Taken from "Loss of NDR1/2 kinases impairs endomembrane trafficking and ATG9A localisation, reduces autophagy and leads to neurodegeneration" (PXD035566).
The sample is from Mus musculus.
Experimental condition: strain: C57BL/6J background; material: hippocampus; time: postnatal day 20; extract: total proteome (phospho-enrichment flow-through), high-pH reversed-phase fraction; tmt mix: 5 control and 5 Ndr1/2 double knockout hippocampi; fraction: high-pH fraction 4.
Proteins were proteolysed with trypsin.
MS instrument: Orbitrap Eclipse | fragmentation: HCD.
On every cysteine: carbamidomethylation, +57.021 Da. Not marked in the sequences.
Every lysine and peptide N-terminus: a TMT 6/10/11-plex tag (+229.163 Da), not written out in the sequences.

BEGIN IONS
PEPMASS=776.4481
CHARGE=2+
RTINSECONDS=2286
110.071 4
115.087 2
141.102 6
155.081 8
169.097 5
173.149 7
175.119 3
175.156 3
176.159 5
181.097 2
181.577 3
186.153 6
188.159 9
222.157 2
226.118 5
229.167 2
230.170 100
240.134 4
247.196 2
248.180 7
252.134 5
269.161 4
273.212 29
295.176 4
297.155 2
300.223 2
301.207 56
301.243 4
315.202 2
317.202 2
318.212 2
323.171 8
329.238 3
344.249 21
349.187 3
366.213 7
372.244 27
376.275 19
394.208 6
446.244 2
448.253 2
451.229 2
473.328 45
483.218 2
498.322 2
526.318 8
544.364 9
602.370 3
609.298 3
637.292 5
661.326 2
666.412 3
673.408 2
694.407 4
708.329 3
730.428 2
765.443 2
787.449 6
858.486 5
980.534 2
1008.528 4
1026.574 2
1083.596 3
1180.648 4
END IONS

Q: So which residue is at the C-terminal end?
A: Lysine, symbol K.

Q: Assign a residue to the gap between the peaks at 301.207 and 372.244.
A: Observed difference: 71.037. Matching residue: alanine (A). Residue mass: 71.037.

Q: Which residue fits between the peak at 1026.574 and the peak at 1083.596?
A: Measured gap 57.022 versus residue mass 57.021: a match to glycine (G).

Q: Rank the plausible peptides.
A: AAPGPAAGGEAPK
Estimated probability: 99%

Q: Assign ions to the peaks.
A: int AP-CO 141.102 | int PG 155.081 | int AP 169.097 | int APG 226.118 | intact tag 230.170 | int PAA 240.134 | int PGP 252.134 | a1 273.212 | int GPAA 297.155 | b1 301.207 | int APGP 323.171 | a2 344.249 | b2 372.244 | y1 376.275 | int PGPAA 394.208 | int PGPAAG 451.229 | y2 473.328 | int PAAGGE 483.218 | a4 498.322 | b4 526.318 | y3 544.364 | a6 666.412 | y4 673.408 | b6 694.407 | y5 730.428 | b7 765.443 | y6 787.449 | y7 858.486 | a10 980.534 | b10 1008.528 | y9 1026.574 | y10 1083.596 | y11 1180.648

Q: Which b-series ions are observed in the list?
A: b1, b2, b4, b6, b7 and b10.